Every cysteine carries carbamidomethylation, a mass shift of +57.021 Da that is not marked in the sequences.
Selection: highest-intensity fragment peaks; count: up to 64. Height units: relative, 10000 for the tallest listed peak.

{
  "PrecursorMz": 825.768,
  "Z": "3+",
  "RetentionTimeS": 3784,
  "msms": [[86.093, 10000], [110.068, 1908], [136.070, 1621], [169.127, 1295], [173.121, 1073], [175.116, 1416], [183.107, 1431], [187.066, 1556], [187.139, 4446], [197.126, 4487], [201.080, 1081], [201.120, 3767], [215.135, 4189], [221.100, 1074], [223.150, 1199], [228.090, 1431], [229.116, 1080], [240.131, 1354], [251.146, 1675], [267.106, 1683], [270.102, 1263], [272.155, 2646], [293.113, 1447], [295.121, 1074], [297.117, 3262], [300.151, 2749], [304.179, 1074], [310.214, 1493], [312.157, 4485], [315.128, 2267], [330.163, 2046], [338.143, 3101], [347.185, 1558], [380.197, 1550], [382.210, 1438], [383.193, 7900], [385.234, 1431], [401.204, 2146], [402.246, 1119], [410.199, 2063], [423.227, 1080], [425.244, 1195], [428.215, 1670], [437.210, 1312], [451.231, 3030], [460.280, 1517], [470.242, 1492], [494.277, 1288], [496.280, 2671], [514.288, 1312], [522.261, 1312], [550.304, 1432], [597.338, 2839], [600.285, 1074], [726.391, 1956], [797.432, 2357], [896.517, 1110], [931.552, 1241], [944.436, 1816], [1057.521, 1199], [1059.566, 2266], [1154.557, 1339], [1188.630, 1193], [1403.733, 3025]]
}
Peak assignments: b2 187.066, a3 272.155, b3 300.151, y3-NH3 330.163, internal-AEH 338.143, y3 347.185, internal-EHL 380.197, b4-H2O 383.193, b4 401.204, internal-AEHL 451.231, y4 460.280, b5-H2O 496.280, b5 514.288, y5 597.338, y6 726.391, y7 797.432, y8 896.517, y9 1059.566, y10 1188.630, y13 1403.733
First choice: ADITLISGSTLGSAEYVAEHLAEK
Probability correct: 99%
Mods: none | Molecular formula: C108H175N27O39 | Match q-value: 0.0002

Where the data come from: Proteins were proteolysed with trypsin.